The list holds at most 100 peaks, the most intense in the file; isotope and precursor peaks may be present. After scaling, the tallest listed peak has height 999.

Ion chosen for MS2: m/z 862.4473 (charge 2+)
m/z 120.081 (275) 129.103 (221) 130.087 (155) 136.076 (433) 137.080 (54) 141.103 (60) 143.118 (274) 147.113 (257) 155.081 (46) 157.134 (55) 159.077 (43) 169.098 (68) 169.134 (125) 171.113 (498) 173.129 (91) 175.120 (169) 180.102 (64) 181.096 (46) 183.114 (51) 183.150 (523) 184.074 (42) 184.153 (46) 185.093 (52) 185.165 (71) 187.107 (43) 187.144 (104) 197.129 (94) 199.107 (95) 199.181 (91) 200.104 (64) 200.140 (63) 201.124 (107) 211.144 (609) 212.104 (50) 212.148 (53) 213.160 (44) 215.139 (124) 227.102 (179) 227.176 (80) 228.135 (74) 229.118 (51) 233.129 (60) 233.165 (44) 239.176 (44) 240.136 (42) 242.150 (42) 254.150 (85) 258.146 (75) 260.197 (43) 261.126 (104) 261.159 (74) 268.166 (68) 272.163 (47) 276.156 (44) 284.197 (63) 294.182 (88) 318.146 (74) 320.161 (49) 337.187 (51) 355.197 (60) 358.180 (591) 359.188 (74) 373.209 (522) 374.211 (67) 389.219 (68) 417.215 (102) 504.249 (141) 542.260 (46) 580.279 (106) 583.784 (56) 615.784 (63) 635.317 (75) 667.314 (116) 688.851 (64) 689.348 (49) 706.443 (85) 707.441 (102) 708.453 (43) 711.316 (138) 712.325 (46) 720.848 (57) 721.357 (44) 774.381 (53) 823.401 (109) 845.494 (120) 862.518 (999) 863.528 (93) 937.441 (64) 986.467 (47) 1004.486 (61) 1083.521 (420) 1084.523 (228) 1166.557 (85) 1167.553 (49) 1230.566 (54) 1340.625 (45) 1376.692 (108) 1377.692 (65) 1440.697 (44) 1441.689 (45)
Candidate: AVIPLM(ox)PYGVYMPEK
Est. probability: 99%
PTMs: oxidation on M6; Monoisotopic mass: 1722.8725 Da; Precursor mass error: +4.4 ppm; Protein: Uncharacterized helicase C28H8.3 (C28H8.3, Q09475); Order taken from the database: A1-V2, P4-L5, G9-V10
Explained peaks: 147.113 is y1, 276.156 is y2, 373.209 is y3, 504.249 is y4, 667.314 is y5, 823.401 is y7, 986.467 is y8, 1083.521 is y9, 542.260 is y9++, 1230.566 is y10, 615.784 is y10++, 1440.697 is y12, 720.848 is y12++, 171.113 is b2, 284.197 is b3, 129.103 is y1-H2O, 130.087 is y1-NH3, 258.146 is y2-H2O, 355.197 is y3-H2O, 1166.557 is y10-CH4SO, 583.784 is y10-CH4SO++, 1376.692 is y12-CH4SO, 688.851 is y12-CH4SO++, 143.118 is a2, 318.146 is PYG internal, 320.161 is YGV internal, 358.180 is PLM(ox) internal, 417.215 is PYGV internal, 580.279 is PYGVY internal, 711.316 is PYGVYM internal, 136.076 is Imm-Y, 137.080 is Imm-Y M+1, 374.211 is y3 M+1, 689.348 is y12-CH4SO++ M+1, 712.325 is PYGVYM internal M+1, 1084.523 is y9 M+1, 1167.553 is y10-CH4SO M+1, 1377.692 is y12-CH4SO M+1, 1441.689 is y12 M+1

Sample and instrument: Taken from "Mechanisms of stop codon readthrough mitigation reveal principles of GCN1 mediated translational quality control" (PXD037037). Organisms in this study: Caenorhabditis elegans and Homo sapiens. Digestion protease: trypsin. Spectra were recorded on Q Exactive HF using HCD fragmentation.